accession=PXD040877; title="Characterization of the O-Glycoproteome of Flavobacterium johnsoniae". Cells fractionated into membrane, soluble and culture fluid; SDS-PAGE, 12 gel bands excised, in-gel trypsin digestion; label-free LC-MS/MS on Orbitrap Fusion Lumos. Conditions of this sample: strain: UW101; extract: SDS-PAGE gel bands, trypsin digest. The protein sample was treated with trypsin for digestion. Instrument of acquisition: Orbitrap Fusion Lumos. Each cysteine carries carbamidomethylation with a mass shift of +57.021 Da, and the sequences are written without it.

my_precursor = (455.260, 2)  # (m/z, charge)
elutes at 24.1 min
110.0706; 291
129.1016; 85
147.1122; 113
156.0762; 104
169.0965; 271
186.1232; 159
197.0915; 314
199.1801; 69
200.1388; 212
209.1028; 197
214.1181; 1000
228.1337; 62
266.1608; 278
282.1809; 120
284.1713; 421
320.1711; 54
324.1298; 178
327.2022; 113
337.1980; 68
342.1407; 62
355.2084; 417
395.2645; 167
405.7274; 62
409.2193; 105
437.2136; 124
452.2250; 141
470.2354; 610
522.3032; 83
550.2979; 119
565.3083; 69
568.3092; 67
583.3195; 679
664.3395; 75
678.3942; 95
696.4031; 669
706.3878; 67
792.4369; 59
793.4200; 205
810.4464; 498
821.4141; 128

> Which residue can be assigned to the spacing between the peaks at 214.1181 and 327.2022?
The residue mass of leucine or isoleucine (L/I) is 113.0841, which matches the gap of 113.0841.

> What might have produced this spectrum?
  VNLIDAHK, 99%

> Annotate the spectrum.
214.12 = b2, 583.32 = y5, 696.40 = y6, 470.24 = y4, 810.45 = y7, 284.17 = y2, 355.21 = y3, 197.09 = b2-NH3, 110.07 = Imm-H, 266.16 = y2-H2O, 200.14 = internal NL-CO, 793.42 = y7-NH3, 209.10 = internal AH, 324.13 = internal DAH, 186.12 = a2, 452.23 = y4-H2O, 437.21 = internal IDAH, 147.11 = y1, 327.20 = b3, 678.39 = y6-H2O, 129.10 = y1-H2O, 565.31 = y5-H2O, 337.20 = y3-H2O, 228.13 = internal NL, 405.73 = y7++, 792.44 = y7-H2O